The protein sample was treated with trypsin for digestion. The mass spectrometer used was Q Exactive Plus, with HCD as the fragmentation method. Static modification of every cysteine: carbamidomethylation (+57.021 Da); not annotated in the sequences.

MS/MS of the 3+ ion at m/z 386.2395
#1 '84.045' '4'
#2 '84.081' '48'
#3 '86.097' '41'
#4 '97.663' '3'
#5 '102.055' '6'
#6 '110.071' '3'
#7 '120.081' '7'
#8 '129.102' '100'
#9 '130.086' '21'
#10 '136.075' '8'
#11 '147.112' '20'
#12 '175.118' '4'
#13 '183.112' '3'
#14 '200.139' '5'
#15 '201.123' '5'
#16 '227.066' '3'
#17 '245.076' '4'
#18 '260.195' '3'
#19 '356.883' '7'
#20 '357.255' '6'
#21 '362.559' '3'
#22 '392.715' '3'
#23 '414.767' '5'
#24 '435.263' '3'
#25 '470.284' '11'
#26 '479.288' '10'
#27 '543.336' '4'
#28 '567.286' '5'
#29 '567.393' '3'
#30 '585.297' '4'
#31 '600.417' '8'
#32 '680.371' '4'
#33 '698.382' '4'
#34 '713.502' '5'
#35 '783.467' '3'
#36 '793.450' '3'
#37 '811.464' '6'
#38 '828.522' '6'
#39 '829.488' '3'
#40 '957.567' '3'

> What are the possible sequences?
#1 AKEDLRLALK 99%

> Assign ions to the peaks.
m/z 129.102: y1-H2O
m/z 84.081: immonium K-NH3
m/z 86.097: immonium L/I
m/z 130.086: y1-NH3
m/z 147.112: y1
m/z 470.284: y8-H2O^2
m/z 479.288: y8^2
m/z 600.417: y5
m/z 102.055: immonium E
m/z 357.255: y6^2
m/z 828.522: y7
m/z 414.767: y7^2
m/z 713.502: y6
m/z 200.139: b2
m/z 543.336: y9^2
m/z 84.045: immonium E-H2O
m/z 260.195: y2
m/z 183.112: b2-NH3
m/z 957.567: y8
m/z 362.559: y9^3